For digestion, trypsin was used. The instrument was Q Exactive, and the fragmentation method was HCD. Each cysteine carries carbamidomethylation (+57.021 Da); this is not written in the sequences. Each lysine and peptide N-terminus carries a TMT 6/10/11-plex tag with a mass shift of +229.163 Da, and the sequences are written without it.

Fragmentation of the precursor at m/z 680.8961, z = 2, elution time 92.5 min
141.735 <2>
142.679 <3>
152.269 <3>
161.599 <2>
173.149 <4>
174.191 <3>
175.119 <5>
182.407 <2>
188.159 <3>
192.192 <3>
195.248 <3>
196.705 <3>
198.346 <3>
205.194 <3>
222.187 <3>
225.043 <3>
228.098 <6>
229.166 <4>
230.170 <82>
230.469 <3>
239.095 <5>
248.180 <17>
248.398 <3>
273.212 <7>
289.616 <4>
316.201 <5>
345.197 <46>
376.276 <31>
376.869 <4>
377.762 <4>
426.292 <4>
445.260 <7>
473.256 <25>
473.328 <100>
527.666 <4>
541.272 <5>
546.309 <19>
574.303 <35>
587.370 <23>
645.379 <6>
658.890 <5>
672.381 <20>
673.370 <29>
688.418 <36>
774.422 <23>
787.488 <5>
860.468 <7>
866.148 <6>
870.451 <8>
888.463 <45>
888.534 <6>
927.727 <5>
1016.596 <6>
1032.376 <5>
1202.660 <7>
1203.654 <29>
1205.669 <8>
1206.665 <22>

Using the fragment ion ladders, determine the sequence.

Precursor (2+) at m/z 680.8961: neutral mass 1359.778 Da.

Reading from the C-terminal end, the y series starts at water plus a proton (19.018):
y1 376.276: +357.258 = K(+229.16)
y2 473.328: +97.052 = P
y3 587.370: +114.042 = N
y4 688.418: +101.048 = T
y5 787.488: +99.070 = V
y6 888.534: +101.046 = T
y7 1016.596: +128.062 = Q
Last y ion to MH+: 344.19 = D with the terminal +229.16

The b ladder begins at 1.007 (a proton) and is read from the N-terminus:
b1 345.197: +344.190 = D with the terminal +229.16
b2 473.256: +128.059 = Q
b3 574.303: +101.047 = T
b4 673.370: +99.067 = V
b5 774.422: +101.052 = T
b6 888.463: +114.041 = N
Last b ion to MH+ minus water: 454.31 = possibly K(+229.16) + P (order not shown)

Record: peptide DQTVTNPK, matched; mass 1359.776 Da, calculated.

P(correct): 0.99
Peak assignments: 230.170 = whole tag; 345.197 = b1; 376.276 = y1; 445.260 = a2; 473.256 = b2; 473.328 = y2; 546.309 = a3; 574.303 = b3; 587.370 = y3; 645.379 = a4; 672.381 = parent-NH3++; 673.370 = b4; 688.418 = y4; 774.422 = b5; 787.488 = y5; 860.468 = a6; 870.451 = b6-H2O; 888.463 = b6; 888.534 = y6; 1016.596 = y7